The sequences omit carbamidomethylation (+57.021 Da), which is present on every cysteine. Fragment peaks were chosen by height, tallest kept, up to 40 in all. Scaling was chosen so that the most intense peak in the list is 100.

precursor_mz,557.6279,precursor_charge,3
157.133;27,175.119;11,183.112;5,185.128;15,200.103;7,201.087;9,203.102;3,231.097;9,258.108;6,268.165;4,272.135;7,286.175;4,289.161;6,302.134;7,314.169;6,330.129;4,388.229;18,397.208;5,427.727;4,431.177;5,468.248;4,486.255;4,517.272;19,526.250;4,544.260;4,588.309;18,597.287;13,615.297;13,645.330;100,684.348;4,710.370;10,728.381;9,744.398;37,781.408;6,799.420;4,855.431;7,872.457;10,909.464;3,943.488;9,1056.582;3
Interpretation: ALTEAELAQVGAEVNR (prob. 0.99)
Formula: C70H119N21O26
Calculated monoisotopic mass: 1669.8635 Da
Matched intensity: 97%
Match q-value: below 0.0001
Precursor neutral mass: 1669.862 Da
Order taken from the database: A1-L2, E4-A5
Fragment annotation: 645.330 [y6], 744.398 [y7], 157.133 [a2], 517.272 [y4], 388.229 [y3], 588.309 [y5], 185.128 [b2], 615.297 [b6], 597.287 [b6-H2O], 175.119 [y1], 710.370 [b7-H2O], 872.457 [y8], 201.087 [internal EA], 728.381 [b7], 943.488 [y9], 231.097 [internal TE], 200.103 [internal AQ], 855.431 [y8-NH3], 302.134 [internal TEA], 272.135 [y2-NH3], 314.169 [internal AEL], 781.408 [b8-H2O], 289.161 [y2], 258.108 [internal GAE], 397.208 [b4-H2O], 431.177 [internal TEAE], 427.727 [y8-H2O^2], 799.420 [b8], 468.248 [b5-H2O], 486.255 [b5], 268.165 [b3-H2O], 684.348 [y13-H2O^2], 286.175 [b3], 330.129 [internal EAE], 909.464 [b9-H2O], 203.102 [internal TE-CO], 1056.582 [y10]

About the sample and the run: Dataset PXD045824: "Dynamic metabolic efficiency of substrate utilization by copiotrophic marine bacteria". The study covers Alteromonas macleodii and Ruegeria pomeroyi DSS-3. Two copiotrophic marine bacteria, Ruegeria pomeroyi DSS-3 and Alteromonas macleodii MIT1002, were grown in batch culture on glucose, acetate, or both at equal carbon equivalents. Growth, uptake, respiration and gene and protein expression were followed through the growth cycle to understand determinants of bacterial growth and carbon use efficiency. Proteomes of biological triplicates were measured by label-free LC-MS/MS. Digestion protease: trypsin. Instrument | Orbitrap Fusion.